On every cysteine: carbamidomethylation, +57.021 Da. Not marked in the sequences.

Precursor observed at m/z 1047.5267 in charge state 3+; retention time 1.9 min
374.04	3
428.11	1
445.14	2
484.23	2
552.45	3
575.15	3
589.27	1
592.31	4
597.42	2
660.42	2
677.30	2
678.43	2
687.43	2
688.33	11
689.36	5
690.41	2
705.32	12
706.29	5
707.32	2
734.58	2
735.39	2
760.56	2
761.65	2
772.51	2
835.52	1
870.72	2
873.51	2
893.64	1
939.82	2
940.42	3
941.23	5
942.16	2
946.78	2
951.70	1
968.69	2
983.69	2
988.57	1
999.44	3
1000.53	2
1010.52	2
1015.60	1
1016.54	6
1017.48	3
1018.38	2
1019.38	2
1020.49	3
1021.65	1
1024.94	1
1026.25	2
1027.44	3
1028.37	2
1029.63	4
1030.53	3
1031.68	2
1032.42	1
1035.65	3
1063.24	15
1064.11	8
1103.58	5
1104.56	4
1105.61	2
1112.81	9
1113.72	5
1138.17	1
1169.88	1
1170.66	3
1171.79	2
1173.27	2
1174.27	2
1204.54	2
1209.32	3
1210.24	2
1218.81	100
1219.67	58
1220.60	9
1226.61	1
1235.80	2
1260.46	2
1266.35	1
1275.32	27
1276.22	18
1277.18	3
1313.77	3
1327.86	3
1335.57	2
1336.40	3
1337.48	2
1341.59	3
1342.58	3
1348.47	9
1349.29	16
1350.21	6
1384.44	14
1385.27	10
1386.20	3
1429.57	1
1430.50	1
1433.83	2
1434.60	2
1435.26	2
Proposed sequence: CNVAFLPDVPFPDTLHLESDLATALAASR
Probability correct: 99%
PTMs: only the fixed ones; Chemical formula: C140H218N36O44S; Calculated mass: 3139.5648 Da; Precursor error: -2.1 ppm; Intensity explained: 45%; Backbone bonds with an ion: 9 of 28; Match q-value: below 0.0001; Measured neutral mass: 3139.558 Da; Order taken from the database: C1-V3, P7-D8, P10-F11, P12-L17, E18-L21, A22-R29
Matched peaks:
  760.56 y8
  1204.54 y12
  941.23 y18 2+
  1063.24 y20 2+
  1112.81 y21 2+
  1218.81 y23 2+
  1275.32 y24 2+
  1348.47 y25 2+
  1384.44 y26 2+
  374.04 b3
  445.14 b4
  592.31 b5
  705.32 b6
  1016.54 b9
  688.33 b6-NH3
  999.44 b9-NH3
  706.29 b6 isotope
  1000.53 b9-NH3 isotope
  1017.48 b9 isotope

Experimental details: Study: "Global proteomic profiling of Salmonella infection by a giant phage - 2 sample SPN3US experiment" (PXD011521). The proteins were cleaved with trypsin. Analysis was carried out on LTQ Orbitrap Velos. Fragment tolerance: 0.5 m/z.